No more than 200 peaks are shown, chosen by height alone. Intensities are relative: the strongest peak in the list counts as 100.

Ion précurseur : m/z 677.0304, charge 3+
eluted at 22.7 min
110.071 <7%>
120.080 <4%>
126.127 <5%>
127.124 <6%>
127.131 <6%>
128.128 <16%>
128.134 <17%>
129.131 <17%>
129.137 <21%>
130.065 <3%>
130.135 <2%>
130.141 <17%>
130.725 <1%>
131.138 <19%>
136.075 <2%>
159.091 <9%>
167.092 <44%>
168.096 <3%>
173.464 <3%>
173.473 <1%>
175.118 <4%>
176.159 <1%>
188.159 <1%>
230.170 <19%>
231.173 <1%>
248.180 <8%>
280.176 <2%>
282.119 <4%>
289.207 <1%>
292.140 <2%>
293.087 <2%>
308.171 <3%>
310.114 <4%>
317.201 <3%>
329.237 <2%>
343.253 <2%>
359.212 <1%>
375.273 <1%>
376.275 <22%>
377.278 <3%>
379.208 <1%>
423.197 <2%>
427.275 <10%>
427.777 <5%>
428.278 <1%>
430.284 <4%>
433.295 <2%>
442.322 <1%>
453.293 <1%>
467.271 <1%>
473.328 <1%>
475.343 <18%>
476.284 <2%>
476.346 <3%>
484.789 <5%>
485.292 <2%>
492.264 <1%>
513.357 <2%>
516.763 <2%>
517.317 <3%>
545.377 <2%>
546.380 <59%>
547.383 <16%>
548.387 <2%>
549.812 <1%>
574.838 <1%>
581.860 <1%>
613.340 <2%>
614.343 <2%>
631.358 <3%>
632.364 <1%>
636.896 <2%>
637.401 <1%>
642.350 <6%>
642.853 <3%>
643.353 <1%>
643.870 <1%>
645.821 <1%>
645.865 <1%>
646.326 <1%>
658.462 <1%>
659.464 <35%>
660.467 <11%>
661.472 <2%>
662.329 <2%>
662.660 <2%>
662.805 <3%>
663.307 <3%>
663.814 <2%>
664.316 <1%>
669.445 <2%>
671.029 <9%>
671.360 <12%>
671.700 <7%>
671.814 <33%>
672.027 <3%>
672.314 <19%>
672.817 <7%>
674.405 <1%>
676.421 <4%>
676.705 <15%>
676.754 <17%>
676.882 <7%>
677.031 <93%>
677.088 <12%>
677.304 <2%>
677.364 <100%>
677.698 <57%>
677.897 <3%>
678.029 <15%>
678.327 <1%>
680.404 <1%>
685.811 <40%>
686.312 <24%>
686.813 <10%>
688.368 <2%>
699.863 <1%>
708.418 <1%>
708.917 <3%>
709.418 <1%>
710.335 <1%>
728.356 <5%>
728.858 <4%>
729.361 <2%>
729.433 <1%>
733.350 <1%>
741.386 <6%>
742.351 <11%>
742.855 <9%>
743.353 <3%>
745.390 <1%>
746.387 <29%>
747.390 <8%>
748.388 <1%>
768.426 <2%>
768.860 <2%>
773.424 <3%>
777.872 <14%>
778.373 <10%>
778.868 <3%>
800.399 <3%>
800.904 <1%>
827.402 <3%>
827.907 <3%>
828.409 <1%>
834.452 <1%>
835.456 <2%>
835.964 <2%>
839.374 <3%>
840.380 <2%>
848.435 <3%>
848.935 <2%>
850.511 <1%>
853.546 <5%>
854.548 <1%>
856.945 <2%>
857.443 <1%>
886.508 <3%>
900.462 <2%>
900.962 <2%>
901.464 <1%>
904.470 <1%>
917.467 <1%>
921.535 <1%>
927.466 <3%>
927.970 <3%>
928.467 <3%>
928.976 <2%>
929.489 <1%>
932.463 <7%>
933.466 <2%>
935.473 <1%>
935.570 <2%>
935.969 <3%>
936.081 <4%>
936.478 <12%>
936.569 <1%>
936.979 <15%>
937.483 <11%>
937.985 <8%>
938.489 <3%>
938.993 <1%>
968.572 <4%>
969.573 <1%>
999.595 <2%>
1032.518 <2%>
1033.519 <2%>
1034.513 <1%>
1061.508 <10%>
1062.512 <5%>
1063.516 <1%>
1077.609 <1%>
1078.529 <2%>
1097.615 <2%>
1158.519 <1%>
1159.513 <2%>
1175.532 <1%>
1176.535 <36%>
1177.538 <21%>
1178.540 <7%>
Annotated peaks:
376.28 y1
475.34 y2
546.38 y3
659.46 y4
853.55 y5
427.28 y5++
968.57 y6
484.79 y6++
1097.62 y7
642.35 y8++
699.86 y9++
800.40 y11++
856.95 y12++
317.20 b1
430.28 b2
517.32 b3
631.36 b4
746.39 b5
932.46 b6
1061.51 b7
1176.54 b8
685.81 b9++
742.35 b10++
777.87 b11++
827.40 b12++
848.44 y12-NH3++
1158.52 b8-H2O
1159.51 b8-NH3
733.35 b10-H2O++
768.86 b11-H2O++
289.21 a1
904.47 a6
1033.52 a7
671.03 precursor-H2O+++
677.03 precursor+++
280.18 int. H(cam)L-CO
282.12 int. DH(cam)-CO
308.17 int. H(cam)L
310.11 int. DH(cam)
379.21 int. H(cam)LA
423.20 int. DH(cam)L
110.07 immonium H
159.09 immonium W
230.17 intact tag
126.13 reporter
127.12 reporter
127.13 reporter
128.13 reporter
128.13 reporter
129.13 reporter
129.14 reporter
130.14 reporter
130.14 reporter
131.14 reporter
231.17 intact tag 13C
377.28 y1 13C
427.78 y5++ 13C
428.28 y5++ 13C2
476.35 y2 13C
485.29 y6++ 13C
547.38 y3 13C
548.39 y3 13C2
632.36 b4 13C
642.85 y8++ 13C
643.35 y8++ 13C2
660.47 y4 13C
661.47 y4 13C2
671.36 precursor-H2O+++ 13C
671.70 precursor-H2O+++ 13C2
677.36 precursor+++ 13C
677.70 precursor+++ 13C2
678.03 precursor+++ 13C3
686.31 b9++ 13C
686.81 b9++ 13C2
742.86 b10++ 13C
743.35 b10++ 13C2
747.39 b5 13C
748.39 b5 13C2
778.37 b11++ 13C
778.87 b11++ 13C2
800.90 y11++ 13C
827.91 b12++ 13C
828.41 b12++ 13C2
848.94 y12-NH3++ 13C
854.55 y5 13C
857.44 y12++ 13C
933.47 b6 13C
969.57 y6 13C
1062.51 b7 13C
1063.52 b7 13C2
1177.54 b8 13C
1178.54 b8 13C2
Proposed peptide: (tmt)-SLSNDWEDH(cam)LAVK(tmt)
Confidence in the match: 90%
Chemical formula: C84[13C]8H143N21[15N]2O28
Monoisotopic mass: 2028.0682 Da
Explained intensity: 71%
Protein match: Heat shock protein hsp90-like protein (CTHT_0068330, G0SH15)
Neutral mass: 2028.069 Da

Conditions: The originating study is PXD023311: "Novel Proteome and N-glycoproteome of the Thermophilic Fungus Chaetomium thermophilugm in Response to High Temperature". The sample was obtained from Thermochaetoides thermophila. Sample conditions: strain: CGMCC 3.17990; material: mycelium; medium: CCM medium; time: 3 days growth; temperature: 30, 50 and 55 °C mixed in one TMT set; fraction: 13. The protease here was trypsin. The measurements used Q Exactive Plus as the mass spectrometer and HCD for fragmentation.